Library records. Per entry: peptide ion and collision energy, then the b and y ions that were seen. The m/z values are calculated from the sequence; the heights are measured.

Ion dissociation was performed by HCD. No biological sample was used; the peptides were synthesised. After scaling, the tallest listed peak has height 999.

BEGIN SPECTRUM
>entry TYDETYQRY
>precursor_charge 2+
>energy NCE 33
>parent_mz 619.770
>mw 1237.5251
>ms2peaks
182.081,20 y1;
265.118,140 b2;
338.182,80 y2;
380.145,110 b3;
466.241,120 y3;
509.188,20 b4;
629.304,220 y4;
730.352,340 y5;
859.394,320 y6;
974.421,999 y7;
1137.485,50 y8
END SPECTRUM

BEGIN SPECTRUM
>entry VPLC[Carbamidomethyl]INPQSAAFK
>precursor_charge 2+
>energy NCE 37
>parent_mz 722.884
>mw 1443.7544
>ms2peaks
147.113,280 y1;
197.128,569 b2;
294.181,370 y2;
310.213,130 b3;
365.218,210 y3;
374.703,20 y7++;
436.255,180 y4;
470.243,220 b4;
523.287,330 y5;
568.282,20 y10++;
583.327,60 b5;
651.346,50 y6;
673.350,100 y12++;
697.370,210 b6;
748.399,999 y7;
862.442,460 y8;
922.482,10 b8;
975.526,240 y9;
1135.556,330 y10;
1248.641,160 y11;
1345.693,20 y12
END SPECTRUM

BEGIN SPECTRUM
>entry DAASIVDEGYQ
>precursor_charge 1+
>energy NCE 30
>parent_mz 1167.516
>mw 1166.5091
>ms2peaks
147.076,682 y1;
187.071,292 b2;
258.108,658 b3;
310.140,512 y2;
345.140,999 b4;
367.161,171 y3;
458.225,463 b5;
557.293,366 b6;
611.231,122 y5;
672.320,219 b7;
710.299,171 y6;
858.384,219 b9
END SPECTRUM

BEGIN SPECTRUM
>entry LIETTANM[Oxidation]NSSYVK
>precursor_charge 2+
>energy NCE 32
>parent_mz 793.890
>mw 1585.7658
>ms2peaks
147.113,260 y1;
227.175,999 b2;
246.181,190 y2;
356.218,240 b3;
409.245,130 y3;
457.266,80 b4;
479.719,60 y8++;
496.277,210 y4;
515.237,40 y9++;
558.313,10 b5;
565.761,50 y10++;
583.309,200 y5;
616.285,40 y11++;
629.350,10 b6;
697.352,280 y6;
844.387,200 y7;
890.429,20 b8;
958.430,480 y8;
1029.467,460 y9;
1130.515,360 y10;
1231.562,410 y11;
1360.605,420 y12;
1473.689,20 y13
END SPECTRUM